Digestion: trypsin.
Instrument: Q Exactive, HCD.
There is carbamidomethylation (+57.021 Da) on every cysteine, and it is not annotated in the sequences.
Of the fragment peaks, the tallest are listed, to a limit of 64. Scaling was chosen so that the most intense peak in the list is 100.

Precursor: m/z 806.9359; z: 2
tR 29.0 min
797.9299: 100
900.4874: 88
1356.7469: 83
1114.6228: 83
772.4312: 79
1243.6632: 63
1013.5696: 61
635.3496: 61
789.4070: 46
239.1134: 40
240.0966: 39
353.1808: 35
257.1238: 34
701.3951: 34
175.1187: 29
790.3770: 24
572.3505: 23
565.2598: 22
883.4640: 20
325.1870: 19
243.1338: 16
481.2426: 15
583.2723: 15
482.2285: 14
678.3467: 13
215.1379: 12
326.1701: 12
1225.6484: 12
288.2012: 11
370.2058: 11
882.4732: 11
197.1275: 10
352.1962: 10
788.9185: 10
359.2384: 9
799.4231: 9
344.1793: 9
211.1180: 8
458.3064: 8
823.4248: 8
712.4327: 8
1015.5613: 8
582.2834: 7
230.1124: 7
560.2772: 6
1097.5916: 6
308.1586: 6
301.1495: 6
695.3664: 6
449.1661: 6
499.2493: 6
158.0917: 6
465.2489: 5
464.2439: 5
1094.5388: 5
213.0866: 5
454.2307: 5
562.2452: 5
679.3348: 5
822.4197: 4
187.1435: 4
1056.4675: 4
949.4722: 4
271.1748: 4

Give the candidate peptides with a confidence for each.
QQLETIQAENGLLR (very high, 99%)

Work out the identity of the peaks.
175.1187 = y1, 288.2012 = y2, 458.3064 = y4, 572.3505 = y5, 701.3951 = y6, 772.4312 = y7, 900.4874 = y8, 1013.5696 = y9, 1114.6228 = y10, 1243.6632 = y11, 1356.7469 = y12, 257.1238 = b2, 370.2058 = b3, 499.2493 = b4, 158.0917 = y1-17, 271.1748 = y2-17, 882.4732 = y8-18, 883.4640 = y8-17, 1097.5916 = y10-17, 1225.6484 = y11-18, 239.1134 = b2-18, 240.0966 = b2-17, 352.1962 = b3-18, 353.1808 = b3-17, 481.2426 = b4-18, 482.2285 = b4-17, 582.2834 = b5-18, 583.2723 = b5-17, 695.3664 = b6-18, 823.4248 = b7-18, 797.9299 = precursor-18(2+), 187.1435 = int(TI-28), 197.1275 = int(TI-18), 215.1379 = int(TI), 243.1338 = int(LE), 326.1701 = int(LET-18), 344.1793 = int(LET)

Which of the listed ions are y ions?
y1, y2, y4, y5, y6, y7, y8, y9, y10, y11 and y12.

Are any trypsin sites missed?
Missed sites: 0.